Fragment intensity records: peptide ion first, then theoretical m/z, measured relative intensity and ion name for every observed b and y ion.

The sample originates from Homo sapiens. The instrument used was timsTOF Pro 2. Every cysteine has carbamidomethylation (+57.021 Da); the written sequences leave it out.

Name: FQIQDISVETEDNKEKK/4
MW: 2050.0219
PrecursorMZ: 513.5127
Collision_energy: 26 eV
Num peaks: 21
275.21 322 y2
276.13 195 b2
389.22 648 b3
404.25 250 y3
496.26 315 y8 2+
517.28 174 b4
560.78 916 y9 2+
610.31 463 y10 2+
632.30 977 b5
646.39 134 y5
653.83 999 y11 2+
710.37 87 y12 2+
745.39 362 b6
761.42 224 y6
767.88 970 y13 2+
824.40 210 b14 2+
832.42 253 b7
890.46 253 y7
952.48 170 y16 2+
991.51 253 y8
1120.55 228 y9

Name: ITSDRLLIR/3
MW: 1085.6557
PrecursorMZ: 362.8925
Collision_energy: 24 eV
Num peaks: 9
401.29 415 y3
436.77 326 y7 2+
487.29 999 y8 2+
514.37 232 y4
573.30 232 b5
686.38 192 b6
785.50 54 y6
799.47 254 b7
872.53 214 y7

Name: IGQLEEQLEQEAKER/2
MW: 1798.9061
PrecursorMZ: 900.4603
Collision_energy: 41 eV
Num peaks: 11
299.17 838 b3
503.29 867 y4
670.34 940 b6
760.39 147 y6
798.40 999 b7
889.44 999 y7
911.48 911 b8
1002.52 588 y8
1130.58 309 y9
1259.62 338 y10
1388.67 455 y11

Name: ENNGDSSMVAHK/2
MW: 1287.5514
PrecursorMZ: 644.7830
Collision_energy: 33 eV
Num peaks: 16
244.09 387 b2
284.17 612 y2
355.21 999 y3
358.14 436 b3
415.16 197 b4
454.28 485 y4
530.18 626 b5
585.32 401 y5
672.35 492 y6
759.38 676 y7
874.41 506 y8
931.43 366 y9
934.36 317 b9
1005.39 366 b10
1045.47 549 y10
1142.45 77 b11

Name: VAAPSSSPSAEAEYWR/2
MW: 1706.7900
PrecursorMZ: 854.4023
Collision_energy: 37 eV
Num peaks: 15
361.20 438 y2
426.23 520 b5
513.27 438 b6
524.26 683 y3
600.30 459 b7
653.30 520 y4
724.34 999 y5
784.38 683 b9
853.38 510 y6
855.42 877 b10
924.42 560 y7
1011.45 479 y8
1108.51 714 y9
1195.54 530 y10
1466.65 102 y13